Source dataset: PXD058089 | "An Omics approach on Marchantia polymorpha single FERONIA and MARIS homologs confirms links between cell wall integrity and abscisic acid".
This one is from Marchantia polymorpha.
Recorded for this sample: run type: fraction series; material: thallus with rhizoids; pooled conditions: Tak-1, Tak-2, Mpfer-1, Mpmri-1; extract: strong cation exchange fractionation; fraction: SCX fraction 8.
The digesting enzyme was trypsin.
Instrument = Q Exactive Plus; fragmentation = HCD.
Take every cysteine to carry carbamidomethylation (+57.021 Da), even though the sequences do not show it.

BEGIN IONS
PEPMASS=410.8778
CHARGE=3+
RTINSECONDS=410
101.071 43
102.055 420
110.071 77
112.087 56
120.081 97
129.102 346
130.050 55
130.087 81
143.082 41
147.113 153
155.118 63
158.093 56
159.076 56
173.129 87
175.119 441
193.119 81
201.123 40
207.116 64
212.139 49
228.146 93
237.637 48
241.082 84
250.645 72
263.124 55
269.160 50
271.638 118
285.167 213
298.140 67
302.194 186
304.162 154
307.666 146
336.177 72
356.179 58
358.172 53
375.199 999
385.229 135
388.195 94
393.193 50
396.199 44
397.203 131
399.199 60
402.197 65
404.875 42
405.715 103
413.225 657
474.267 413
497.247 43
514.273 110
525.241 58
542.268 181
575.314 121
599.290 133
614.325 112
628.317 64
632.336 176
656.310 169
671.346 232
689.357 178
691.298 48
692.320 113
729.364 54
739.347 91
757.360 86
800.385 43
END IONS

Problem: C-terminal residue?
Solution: Arginine, symbol R.

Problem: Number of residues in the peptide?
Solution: Number of residues: 12.

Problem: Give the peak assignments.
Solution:
- imm Q, 101.071
- imm E, 102.055
- imm R-NH3, 112.087
- y1-NH3, 158.093
- int(GT), 159.076
- int(TV-CO), 173.129
- y1, 175.119
- int(TV), 201.123
- b4++, 207.116
- b2, 228.146
- y4++, 237.637
- b5-NH3++, 263.124
- b5++, 271.638
- b3, 285.167
- y2, 304.162
- y6-H2O++, 307.666
- y7-H2O++, 336.177
- y3-NH3, 358.172
- y3, 375.199
- a4, 385.229
- b4-NH3, 396.199
- precursor-H2O+++, 404.875
- b4, 413.225
- y4, 474.267
- a5, 514.273
- b5-NH3, 525.241
- b5, 542.268
- y5, 575.314
- b6, 599.290
- y6-H2O, 614.325
- a7, 628.317
- y6, 632.336
- b7, 656.310
- y7-H2O, 671.346
- y7, 689.357
- a8, 729.364
- b8-H2O, 739.347
- b8, 757.360
- y8-H2O, 800.385

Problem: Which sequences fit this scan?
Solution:
- RAGQEGGTVAER (confidence 0.99)

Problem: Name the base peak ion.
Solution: That's y3 at m/z 375.199, in other words the last 3 residues (AER), charge 1+.